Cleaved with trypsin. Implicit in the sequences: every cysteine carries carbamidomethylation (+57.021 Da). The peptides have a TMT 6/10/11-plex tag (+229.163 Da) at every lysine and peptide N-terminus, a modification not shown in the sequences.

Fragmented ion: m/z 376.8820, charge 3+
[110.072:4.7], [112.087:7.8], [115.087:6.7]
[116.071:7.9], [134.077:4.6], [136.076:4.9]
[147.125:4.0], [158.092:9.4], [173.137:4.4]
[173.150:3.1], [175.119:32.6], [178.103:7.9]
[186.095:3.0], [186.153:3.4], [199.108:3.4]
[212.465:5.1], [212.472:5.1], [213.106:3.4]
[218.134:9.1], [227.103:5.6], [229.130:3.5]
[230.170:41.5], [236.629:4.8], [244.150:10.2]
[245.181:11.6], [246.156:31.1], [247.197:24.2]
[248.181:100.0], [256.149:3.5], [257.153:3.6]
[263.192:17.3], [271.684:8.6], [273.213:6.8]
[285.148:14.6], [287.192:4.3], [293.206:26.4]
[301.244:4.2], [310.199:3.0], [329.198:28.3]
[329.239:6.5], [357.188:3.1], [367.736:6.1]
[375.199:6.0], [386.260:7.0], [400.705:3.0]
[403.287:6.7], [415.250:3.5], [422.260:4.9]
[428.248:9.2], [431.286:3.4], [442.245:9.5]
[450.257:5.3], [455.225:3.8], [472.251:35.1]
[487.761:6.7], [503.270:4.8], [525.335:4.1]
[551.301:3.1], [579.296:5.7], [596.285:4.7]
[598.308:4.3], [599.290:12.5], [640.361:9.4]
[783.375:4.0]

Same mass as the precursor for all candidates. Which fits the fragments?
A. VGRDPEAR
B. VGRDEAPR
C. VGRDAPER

Answer: A

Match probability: 99%
Assigned peaks: {"112.09": "immonium R-NH3", "158.09": "y1-NH3", "175.12": "y1", "229.13": "y2-NH3", "230.17": "intact tag", "236.63": "y4(2+)", "246.16": "y2", "271.68": "b3(2+)", "301.24": "a1", "329.20": "b4(2+)", "329.24": "b1", "357.19": "y3-H2O", "375.20": "y3", "386.26": "b2", "400.71": "y7(2+)", "442.25": "b6(2+)", "455.23": "y4-NH3", "472.25": "y4", "525.34": "b3-NH3", "640.36": "b4-NH3", "783.38": "y7-NH3"}